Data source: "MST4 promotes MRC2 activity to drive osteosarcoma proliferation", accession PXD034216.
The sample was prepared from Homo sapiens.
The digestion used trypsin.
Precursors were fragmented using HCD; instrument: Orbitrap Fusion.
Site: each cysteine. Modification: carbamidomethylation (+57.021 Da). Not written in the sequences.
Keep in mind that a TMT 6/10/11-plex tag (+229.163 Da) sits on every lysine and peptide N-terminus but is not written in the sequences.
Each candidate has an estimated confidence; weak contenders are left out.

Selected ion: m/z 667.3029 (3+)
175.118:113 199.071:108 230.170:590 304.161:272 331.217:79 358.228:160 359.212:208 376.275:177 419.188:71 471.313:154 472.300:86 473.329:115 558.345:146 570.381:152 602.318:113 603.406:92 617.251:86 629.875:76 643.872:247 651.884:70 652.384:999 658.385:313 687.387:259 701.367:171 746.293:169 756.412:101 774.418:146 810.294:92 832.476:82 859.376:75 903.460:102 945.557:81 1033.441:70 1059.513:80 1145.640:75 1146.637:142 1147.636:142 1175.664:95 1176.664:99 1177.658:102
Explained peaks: y1 +R = 175.118, y2 +E = 304.161, y3 +D = 419.188, y6 +EM(ox)D = 810.294, b1 +Q = 358.228, b2 +L = 471.313, b3 +S = 558.345, b4 +E = 687.387, b5 +S = 774.418, b6 +E = 903.460, y5-CH4SO = 617.251, y6-CH4SO = 746.293, y7-CH4SO = 859.376, y9-CH4SO = 1033.441, b5-H2O = 756.412, b8-H2O = 1059.513, cleaved tag = 230.170
Putative IDs:
1. QLSESESSLEM(ox)DDER, probability 0.99
Modified residues: oxidation on M11
Elemental formula: C76[13C]4H131N20[15N]O36S
Monoisotopic mass: 1998.8891 Da
Mass error: -1.1 ppm
Bonds covered: 10 of 14
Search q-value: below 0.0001
Neutral mass: 1998.887 Da
Residues the ladder does not order: S7-L9, E10-D12